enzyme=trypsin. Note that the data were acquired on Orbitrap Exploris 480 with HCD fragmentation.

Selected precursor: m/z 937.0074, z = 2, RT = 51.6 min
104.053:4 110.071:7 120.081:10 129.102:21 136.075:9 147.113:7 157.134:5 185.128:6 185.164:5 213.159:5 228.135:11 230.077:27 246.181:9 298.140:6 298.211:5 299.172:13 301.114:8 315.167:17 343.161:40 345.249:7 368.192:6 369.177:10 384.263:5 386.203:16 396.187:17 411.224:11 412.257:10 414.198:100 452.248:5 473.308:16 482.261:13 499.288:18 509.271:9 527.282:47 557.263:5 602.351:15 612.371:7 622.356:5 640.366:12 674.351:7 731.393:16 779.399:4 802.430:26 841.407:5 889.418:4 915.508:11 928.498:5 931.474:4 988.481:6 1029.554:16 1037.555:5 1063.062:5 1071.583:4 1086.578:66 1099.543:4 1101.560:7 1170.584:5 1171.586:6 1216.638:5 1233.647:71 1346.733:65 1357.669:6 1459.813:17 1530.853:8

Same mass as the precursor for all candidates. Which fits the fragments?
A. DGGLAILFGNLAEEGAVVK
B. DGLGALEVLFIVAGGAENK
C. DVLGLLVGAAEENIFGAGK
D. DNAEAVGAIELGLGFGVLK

Choice A (DGGLAILFGNLAEEGAVVK). Number of matched b and y ions: 20 for A, 7 for B, 1 for C and 4 for D.

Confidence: 0.99
Fragment annotation: 120.081 -> immonium F, 129.102 -> y1-H2O, 147.113 -> y1, 157.134 -> internal LA-CO, 185.128 -> internal LA, 228.135 -> internal NL, 230.077 -> b3, 246.181 -> y2, 298.211 -> internal LAI, 299.172 -> internal NLA, 315.167 -> a4, 343.161 -> b4, 345.249 -> y3, 386.203 -> a5, 396.187 -> b5-H2O, 414.198 -> b5, 473.308 -> y5, 499.288 -> a6, 509.271 -> b6-H2O, 527.282 -> b6, 602.351 -> y6, 612.371 -> a7, 622.356 -> b7-H2O, 640.366 -> b7, 731.393 -> y7, 802.430 -> y8, 915.508 -> y9, 928.498 -> p-NH3++, 1029.554 -> y10, 1071.583 -> b11, 1086.578 -> y11, 1233.647 -> y12, 1346.733 -> y13, 1459.813 -> y14, 1530.853 -> y15